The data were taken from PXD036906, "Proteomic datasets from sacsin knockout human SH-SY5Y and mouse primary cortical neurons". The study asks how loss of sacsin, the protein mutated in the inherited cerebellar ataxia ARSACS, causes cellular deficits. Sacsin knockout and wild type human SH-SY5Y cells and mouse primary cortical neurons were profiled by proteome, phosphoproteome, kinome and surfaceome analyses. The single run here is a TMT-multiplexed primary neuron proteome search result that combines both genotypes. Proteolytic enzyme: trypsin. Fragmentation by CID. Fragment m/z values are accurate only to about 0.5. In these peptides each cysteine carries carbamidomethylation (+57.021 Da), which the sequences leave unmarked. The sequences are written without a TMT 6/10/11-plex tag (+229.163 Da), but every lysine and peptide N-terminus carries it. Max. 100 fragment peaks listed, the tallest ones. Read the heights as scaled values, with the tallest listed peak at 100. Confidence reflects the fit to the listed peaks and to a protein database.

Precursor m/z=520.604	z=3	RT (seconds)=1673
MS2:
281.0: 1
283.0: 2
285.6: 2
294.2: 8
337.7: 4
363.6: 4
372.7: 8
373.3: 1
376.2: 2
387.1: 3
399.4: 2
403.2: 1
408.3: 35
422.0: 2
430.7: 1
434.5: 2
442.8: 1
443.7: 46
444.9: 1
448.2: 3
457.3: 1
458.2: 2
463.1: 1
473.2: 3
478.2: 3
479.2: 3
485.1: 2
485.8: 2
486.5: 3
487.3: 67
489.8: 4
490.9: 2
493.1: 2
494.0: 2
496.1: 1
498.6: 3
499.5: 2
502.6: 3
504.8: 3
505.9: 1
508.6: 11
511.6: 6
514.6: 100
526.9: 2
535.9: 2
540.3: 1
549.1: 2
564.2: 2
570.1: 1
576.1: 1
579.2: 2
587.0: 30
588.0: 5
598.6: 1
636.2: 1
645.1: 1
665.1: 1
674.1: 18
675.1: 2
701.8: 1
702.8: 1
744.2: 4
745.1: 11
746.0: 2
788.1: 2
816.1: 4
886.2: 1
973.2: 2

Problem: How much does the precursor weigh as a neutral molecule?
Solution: Taking the proton mass 1.00728 off the m/z and then multiplying by 3 gives 1558.790 Da.

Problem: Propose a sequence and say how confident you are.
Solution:
1. SSPGSVAASPSGGGGR, 99%

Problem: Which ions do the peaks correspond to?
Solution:
mz,ion
587.0,y7
294.2,y7++
674.1,y8 +S
337.7,y8++
745.1,y9 +A
816.1,y10 +A
408.3,y10++
744.2,b6
443.7,b8++ +AA
973.2,b9 +S
487.3,b9++
478.2,b9-H2O++
514.6,parent-H2O+++
588.0,y7 isotope
675.1,y8 isotope
746.0,y9 isotope